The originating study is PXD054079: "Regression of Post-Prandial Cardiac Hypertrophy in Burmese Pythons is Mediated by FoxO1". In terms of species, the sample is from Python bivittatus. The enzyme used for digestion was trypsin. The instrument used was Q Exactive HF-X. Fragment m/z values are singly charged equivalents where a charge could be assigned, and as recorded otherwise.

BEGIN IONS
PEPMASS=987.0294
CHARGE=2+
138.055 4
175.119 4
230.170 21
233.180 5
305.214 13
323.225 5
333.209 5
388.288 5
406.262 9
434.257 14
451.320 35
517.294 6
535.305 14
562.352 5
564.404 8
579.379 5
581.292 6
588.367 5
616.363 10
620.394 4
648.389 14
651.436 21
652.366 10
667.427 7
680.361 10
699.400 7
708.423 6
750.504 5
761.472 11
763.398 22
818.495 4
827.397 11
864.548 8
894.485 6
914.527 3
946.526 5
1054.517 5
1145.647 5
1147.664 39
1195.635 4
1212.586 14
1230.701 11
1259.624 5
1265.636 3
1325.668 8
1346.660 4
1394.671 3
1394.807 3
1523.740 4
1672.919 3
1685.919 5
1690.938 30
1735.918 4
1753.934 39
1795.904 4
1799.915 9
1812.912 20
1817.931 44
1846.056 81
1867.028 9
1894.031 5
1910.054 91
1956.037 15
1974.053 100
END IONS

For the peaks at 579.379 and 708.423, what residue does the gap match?
The difference is 129.044, which corresponds to glutamate (E), residue mass 129.043.

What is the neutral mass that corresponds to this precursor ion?
Computed: 1972.044 Da. Method: (m/z − 1.00728) × 2.

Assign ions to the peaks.
451.320 y1 +K(tmtpro), 579.379 y2 +Q, 708.423 y3 +E, 894.485 y5 +GE, 1054.517 y6 +C(cam), 1212.586 y8 +GT, 1325.668 y9 +L, 406.262 b1 +(tmtpro)-T, 535.305 b2 +E, 648.389 b3 +I, 761.472 b4 +L, 818.495 b5 +G, 1265.636 b9, 1394.671 b10 +E, 562.352 y2-NH3, 517.294 b2-H2O, 620.394 a3, 305.214 tag ion

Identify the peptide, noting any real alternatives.
(tmtpro)-TEILGTC(cam)GEEQK(tmtpro)
Estimated confidence: 99%

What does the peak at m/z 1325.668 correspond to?
The peak at m/z 1325.668 is the ion y9, which here means the last 9 residues (LGTCGEEQK), charge 1+.

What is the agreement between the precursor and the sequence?
Calculation gives m/z 987.0289, hence an error of +0.5 ppm.

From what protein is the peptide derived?
Microtubule-actin cross-linking factor 1 isoform X1 (MACF1, A0A9F2QZF6), residues 5648 to 5659.